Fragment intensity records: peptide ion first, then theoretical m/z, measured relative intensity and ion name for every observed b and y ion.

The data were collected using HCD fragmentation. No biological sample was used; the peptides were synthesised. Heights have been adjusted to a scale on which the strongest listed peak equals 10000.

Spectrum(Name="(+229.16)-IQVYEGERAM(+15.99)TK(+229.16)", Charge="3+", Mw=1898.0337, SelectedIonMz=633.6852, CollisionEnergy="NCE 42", mz=[343.254,376.276,426.252,471.313,477.323,519.284,570.381,602.830,638.348,665.337,695.396,714.871,733.445,778.901,862.487,919.509,1048.551,1523.773], i=[5498,10000,400,6699,4299,900,5298,1899,300,200,400,100,2200,300,2300,800,1200,500], label=["b1","y1","y5++","b2","y2","y7++","b3","b8++","b9++","y9++","y4","y10++","b4","y11++","b5","b6","b7","b11"])

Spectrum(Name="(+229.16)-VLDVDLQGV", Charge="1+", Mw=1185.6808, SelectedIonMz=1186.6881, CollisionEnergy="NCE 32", mz=[303.166,329.239,442.323,557.350,656.418,771.445,884.529,1012.588,1069.609], i=[200,2800,1899,7700,2100,10000,3201,3000,800], label=["y3","b1","b2","b3","b4","b5","b6","b7","b8"])

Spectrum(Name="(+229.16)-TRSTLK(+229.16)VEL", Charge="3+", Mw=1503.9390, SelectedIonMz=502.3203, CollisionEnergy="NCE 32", mz=[132.102,244.163,261.145,287.679,338.203,360.213,394.745,487.319,573.374,587.871,622.908,687.429,717.471,830.555,931.603,1018.635], i=[4444,7776,2222,4444,3332,2222,2222,10000,3332,2222,3332,2222,4444,2222,1111,1111], label=["y1","b2++","y2","b3++","b4++","y3","b5++","b2","b6++","y8++","b7++","b8++","y4","y5","y6","y7"])

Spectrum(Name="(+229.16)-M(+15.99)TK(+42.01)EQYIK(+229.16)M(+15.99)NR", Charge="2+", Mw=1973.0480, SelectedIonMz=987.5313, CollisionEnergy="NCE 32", mz=[175.119,289.162,377.206,436.197,478.253,599.334,648.359,663.856,748.908,777.401,793.455,799.432,1068.523,1069.603,1181.607,1197.661,1326.704,1496.809,1597.857], i=[10000,6001,9399,1700,2900,1899,2400,1000,4900,4600,2900,2500,2300,1801,1500,2500,1400,1300,1500], label=["y1","y2","b1","y3","b2","y7++","b3","y8++","y9++","b4","y4","y10++","b6","y6","b7","y7","y8","y9","y10"])

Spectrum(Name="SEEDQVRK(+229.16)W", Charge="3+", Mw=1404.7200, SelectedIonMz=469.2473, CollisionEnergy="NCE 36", mz=[205.097,217.082,359.732,409.266,473.295,530.809,562.355,595.330,659.851], i=[300,2100,700,1100,4700,3601,1801,10000,1801], label=["y1","b2","y3++","y4++","y5++","y6++","y2","y7++","y8++"])

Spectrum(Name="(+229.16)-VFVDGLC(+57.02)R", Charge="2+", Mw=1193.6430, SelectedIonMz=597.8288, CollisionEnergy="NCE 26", mz=[175.119,329.239,476.307,505.255,575.375,620.282,690.402,719.350,747.424,860.508,866.419,1020.539], i=[1801,2300,900,10000,800,500,8999,700,900,1899,3201,1200], label=["y1","b1","b2","y4","b3","y5","b4","y6","b5","b6","y7","b7"])

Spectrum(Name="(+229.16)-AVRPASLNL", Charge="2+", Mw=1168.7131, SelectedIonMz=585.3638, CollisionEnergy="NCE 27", mz=[132.102,246.145,301.207,362.737,400.276,406.253,462.795,519.817,556.377,614.351,869.520,924.583,1038.626], i=[500,3101,1700,1300,1500,1500,1801,10000,2600,1899,1100,1200,800], label=["y1","y2","b1","b5++","b2","b6++","b7++","b8++","b3","y6","y8","b7","b8"])

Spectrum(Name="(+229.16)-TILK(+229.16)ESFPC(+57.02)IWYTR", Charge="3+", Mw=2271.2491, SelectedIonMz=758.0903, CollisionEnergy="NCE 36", mz=[175.119,276.167,331.218,439.230,444.302,457.826,498.242,522.347,557.386,565.863,571.776,625.309,639.397,687.924,738.393,767.939,824.481,858.443,898.424,914.984,917.521,971.527,995.477,999.052,1049.576,1130.719,1142.545,1229.577,1277.787,1358.620,1715.878], i=[5098,1000,3301,1200,3000,2300,900,4500,1899,6699,100,1500,8398,500,1400,7900,5801,2300,1300,3000,2000,3101,10000,800,2600,600,2300,3999,900,2700,300], label=["y1","y2","b1","y3","b2","b4++","y7++","b5++","b3","b6++","y8++","y4","b7++","b8++","y5","b9++","b10++","y11++","y6","y12++","b11++","y13++","y7","b12++","b13++","b6","y8","y9","b7","y10","y11"])

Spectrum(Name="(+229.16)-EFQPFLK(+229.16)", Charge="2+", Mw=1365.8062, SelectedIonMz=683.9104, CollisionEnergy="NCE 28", mz=[359.213,367.244,376.276,489.360,506.281,634.340,636.428,731.393,733.481,861.540,878.461,991.545,1008.608], i=[4299,400,4199,1700,2900,9502,600,300,10000,1000,900,1200,1899], label=["b1","y4++","y1","y2","b2","b3","y3","b4","y4","y5","b5","b6","y6"])

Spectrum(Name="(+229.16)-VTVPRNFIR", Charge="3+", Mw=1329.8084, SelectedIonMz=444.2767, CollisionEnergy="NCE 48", mz=[175.119,288.203,329.239,391.758,401.738,430.286,435.271,448.779,451.272,501.796,529.355,549.314,802.468,1002.584], i=[9600,1300,10000,2600,500,9800,1500,1100,200,200,2600,1801,100,100], label=["y1","y2","b1","b5++","y6++","b2","y3","b6++","y7++","y8++","b3","y4","y6","y8"])

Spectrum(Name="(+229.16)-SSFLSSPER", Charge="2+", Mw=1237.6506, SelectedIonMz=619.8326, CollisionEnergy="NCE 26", mz=[175.119,317.202,401.214,404.234,488.246,551.303,575.278,664.387,688.362,751.419,835.431,838.451,922.463,1064.546], i=[10000,2000,1100,1200,800,2000,1400,2900,1100,3201,1000,7202,2800,7598], label=["y1","b1","y3","b2","y4","b3","y5","b4","y6","b5","y7","b6","y8","b8"])

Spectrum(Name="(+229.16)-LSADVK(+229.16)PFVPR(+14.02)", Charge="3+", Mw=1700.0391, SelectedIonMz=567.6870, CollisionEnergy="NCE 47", mz=[189.135,286.187,315.192,343.254,385.256,430.286,493.821,501.323,532.324,536.842,543.355,585.368,600.869,616.350,629.377,636.387,658.903,679.903,715.419,986.635,1085.703,1358.799], i=[6802,4500,200,4800,1000,2800,400,1500,800,6099,1801,400,100,10000,3601,100,1000,400,1899,200,200,100], label=["y1","y2","y5++","b1","y3","b2","y6++","b3","y4","b6++","y7++","b7++","y8++","b4","y5","y9++","b8++","y10++","b5","y6","y7","y10"])

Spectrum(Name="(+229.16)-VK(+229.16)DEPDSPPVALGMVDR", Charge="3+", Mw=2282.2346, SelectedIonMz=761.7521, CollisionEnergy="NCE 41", mz=[175.119,195.111,290.146,329.239,343.752,389.214,401.265,465.787,514.313,520.255,527.789,571.827,577.276,615.343,663.869,686.497,690.360,712.395,761.397,761.930,797.448,801.523,860.466,930.566,957.519,1054.571,1141.603,1229.678,1256.630,1353.683,1482.726], i=[7998,600,600,2200,600,300,10000,3201,600,300,200,6699,1700,2800,1100,400,1300,300,2600,800,500,2000,1400,800,3799,1700,2700,400,300,600,200], label=["y1","y3++","y2","b1","b2++","y3","b3++","b4++","b5++","y4","y10++","b6++","y5","b7++","b8++","b2","y6","b9++","y7","b10++","b11++","b3","y8","b4","y9","y10","y11","b7","y12","y13","y14"])